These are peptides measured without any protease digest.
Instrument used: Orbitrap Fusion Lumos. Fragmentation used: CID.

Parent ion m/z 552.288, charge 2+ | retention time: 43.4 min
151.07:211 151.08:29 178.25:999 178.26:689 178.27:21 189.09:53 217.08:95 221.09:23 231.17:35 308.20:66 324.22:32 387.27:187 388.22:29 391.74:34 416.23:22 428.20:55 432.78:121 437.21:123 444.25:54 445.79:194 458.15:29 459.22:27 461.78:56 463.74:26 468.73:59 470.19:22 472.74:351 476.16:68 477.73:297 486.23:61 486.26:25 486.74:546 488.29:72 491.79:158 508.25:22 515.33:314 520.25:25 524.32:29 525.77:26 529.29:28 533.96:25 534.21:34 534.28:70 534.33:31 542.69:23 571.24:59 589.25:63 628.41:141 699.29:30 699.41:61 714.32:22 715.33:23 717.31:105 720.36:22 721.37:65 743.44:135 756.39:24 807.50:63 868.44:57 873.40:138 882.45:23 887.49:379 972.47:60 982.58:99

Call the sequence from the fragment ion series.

The precursor's neutral mass is 1102.561 Da, given m/z 552.288 and charge 2+.

Reading from the C-terminal end, the y series starts at water plus a proton (19.018):
y2 231.17: +212.15 = a gap that fits L/I + V (order open)
y3 387.27: +156.10 = R
y4 515.33: +128.06 = Q
y5 628.41: +113.08 = L/I
y6 743.44: +115.03 = D
y8 887.49: +144.05 = a gap that fits G + S (order open)
What is left from the last y ion to MH+: 216.08 = a gap that fits C + L/I, or D + T, or E + S (order open)

b series, read from the N-terminus, beginning at a proton (1.007):
b2 217.08: +216.07 = a gap that fits D + T, or E + S (order open)
b? 476.16: +259.08 = a gap that fits M + Q (order open)
b? 589.25: +113.09 = L/I
b? 717.31: +128.06 = Q
b? 873.40: +156.09 = R
b? 972.47: +99.07 = V
End of the b ladder to MH+ - H2O: 113.09 = L/I

Reading, N- to C-terminus: <216.07><144.05>DLQRVL (unresolved stretches are given as masses). L = Leu or Ile.

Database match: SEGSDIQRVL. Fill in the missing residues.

216.07 Da is SE, whose residues add up to 216.075.
144.05 Da is GS, whose residues add up to 144.053.
The peptide's calculated mass is 1102.562 Da.

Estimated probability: 99%
Fragment matches:
189.09 a2
217.08 b2
231.17 y2
387.27 y3
428.20 b8-H2O(2+)
437.21 b8(2+)
444.25 y8(2+)
458.15 b5-H2O
476.16 b5
477.73 b9-H2O(2+)
486.74 b9(2+)
515.33 y4
571.24 b6-H2O
589.25 b6
628.41 y5
699.29 b7-H2O
717.31 b7
743.44 y6
873.40 b8
887.49 y8
972.47 b9